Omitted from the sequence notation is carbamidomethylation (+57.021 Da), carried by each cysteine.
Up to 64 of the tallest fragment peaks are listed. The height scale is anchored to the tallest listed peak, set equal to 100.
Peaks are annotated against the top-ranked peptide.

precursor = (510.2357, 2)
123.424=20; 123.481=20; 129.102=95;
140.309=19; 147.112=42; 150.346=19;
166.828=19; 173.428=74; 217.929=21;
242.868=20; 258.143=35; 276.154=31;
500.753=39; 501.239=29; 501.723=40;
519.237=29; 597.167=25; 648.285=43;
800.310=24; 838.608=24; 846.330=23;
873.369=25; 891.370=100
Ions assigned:
- 147.112: y1
- 276.154: y2
- 519.237: y5
- 648.285: y6
- 891.370: y8
- 501.239: b4
- 873.369: b8
- 129.102: y1-18
- 258.143: y2-18
- 501.723: parent-17(2+)
Putative IDs:
  KDQEGGEEK (0.99)
PTMs: none
Formula: C40H66N12O19
Monoisotopic mass: 1018.4567 Da
Precursor error: +0.1 ppm
Backbone bonds with an ion: 5 of 8
Protein: Protein diaphanous homolog 1 (DIAPH1, O60610)
Taxon: Homo sapiens
Observed mass: 1018.457 Da
Residues whose order the peaks leave open: D2-Q3, G5-E7

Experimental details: Sample origin: Homo sapiens. The protease here was trypsin. Spectra from Orbitrap Fusion, fragmentation method HCD.